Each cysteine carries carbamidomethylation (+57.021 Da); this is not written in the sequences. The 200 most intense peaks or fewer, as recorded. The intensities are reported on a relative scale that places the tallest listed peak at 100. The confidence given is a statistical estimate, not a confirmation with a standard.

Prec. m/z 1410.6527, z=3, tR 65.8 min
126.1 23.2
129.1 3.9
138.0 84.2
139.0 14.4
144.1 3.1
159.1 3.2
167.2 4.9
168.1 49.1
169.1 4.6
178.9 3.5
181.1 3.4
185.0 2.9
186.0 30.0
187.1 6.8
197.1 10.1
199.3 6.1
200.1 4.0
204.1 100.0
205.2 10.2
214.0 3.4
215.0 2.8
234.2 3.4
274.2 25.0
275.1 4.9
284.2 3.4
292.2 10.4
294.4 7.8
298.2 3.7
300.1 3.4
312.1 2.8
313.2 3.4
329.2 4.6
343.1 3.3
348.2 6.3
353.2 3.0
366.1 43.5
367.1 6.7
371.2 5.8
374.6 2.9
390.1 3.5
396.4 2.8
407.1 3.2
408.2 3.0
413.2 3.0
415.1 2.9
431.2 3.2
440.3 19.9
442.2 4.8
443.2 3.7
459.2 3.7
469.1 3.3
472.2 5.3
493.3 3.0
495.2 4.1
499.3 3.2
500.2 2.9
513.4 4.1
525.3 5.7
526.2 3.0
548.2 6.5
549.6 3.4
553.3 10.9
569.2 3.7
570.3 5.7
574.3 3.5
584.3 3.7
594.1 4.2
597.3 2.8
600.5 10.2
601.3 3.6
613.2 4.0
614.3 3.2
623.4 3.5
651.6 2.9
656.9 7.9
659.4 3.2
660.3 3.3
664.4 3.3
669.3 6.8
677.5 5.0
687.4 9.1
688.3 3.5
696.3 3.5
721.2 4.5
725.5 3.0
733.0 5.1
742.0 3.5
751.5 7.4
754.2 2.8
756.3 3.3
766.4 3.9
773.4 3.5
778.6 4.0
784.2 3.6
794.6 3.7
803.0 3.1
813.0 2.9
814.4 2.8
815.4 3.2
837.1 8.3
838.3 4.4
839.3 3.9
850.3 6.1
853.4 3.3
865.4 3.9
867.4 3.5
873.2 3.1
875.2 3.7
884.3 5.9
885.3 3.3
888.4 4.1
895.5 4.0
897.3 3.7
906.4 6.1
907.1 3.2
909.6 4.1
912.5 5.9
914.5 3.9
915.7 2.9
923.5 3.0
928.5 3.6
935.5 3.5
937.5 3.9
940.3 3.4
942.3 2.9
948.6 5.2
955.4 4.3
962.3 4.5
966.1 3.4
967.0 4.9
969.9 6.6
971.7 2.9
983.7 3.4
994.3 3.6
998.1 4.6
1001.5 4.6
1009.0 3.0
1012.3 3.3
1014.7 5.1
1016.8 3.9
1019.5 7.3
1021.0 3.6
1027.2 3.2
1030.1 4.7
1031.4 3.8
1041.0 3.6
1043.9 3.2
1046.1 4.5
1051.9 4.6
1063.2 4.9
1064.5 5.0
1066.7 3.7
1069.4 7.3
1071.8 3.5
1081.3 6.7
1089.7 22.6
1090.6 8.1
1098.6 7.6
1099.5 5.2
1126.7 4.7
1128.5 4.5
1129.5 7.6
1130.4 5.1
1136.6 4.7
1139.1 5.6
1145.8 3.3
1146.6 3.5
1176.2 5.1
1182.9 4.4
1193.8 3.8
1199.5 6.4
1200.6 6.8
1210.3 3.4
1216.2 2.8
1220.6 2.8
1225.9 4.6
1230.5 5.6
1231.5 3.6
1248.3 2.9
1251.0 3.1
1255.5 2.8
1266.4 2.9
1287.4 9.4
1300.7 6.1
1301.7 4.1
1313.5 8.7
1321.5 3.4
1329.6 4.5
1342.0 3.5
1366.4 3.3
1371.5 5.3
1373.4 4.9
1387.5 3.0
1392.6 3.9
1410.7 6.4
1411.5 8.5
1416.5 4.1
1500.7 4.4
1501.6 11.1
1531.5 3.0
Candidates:
1. KVDGSLSPQWTTAEPTLQIPSVSFEDEGTYECEAENSK (0.98)
Elemental formula: C182H277N45O69S
Explained intensity: 11%
Organism: Homo sapiens
Order taken from the database: K1-S7, P8-Q9, A13-I19, P20-E25, Y30-E31, C32-E35, S37-K38
Marked peaks: 234.2 (y2) | 348.2 (y3) | 837.1 (y7) | 1129.5 (y9) | 1230.5 (y10) | 1287.4 (y11) | 1416.5 (y12) | 1531.5 (y13) | 1089.7 (y19++) | 687.4 (b7) | 912.5 (b9) | 1098.6 (b10) | 1199.5 (b11) | 1300.7 (b12) | 600.5 (b6 or b11++) | 159.1 (imm W) | 688.3 (b7 isotope) | 838.3 (y7 isotope) | 1099.5 (b10 isotope) | 1130.4 (y9 isotope) | 1231.5 (y10 isotope) | 1301.7 (b12 isotope)

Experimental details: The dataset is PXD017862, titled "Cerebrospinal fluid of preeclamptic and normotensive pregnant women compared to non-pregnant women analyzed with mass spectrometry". Sampled organism(s): Homo sapiens. Conditions of this sample: material: cerebrospinal fluid. For digestion, trypsin was used. Spectra were recorded on Orbitrap Fusion Lumos using HCD fragmentation. Fragment m/z values are accurate only to about 0.5.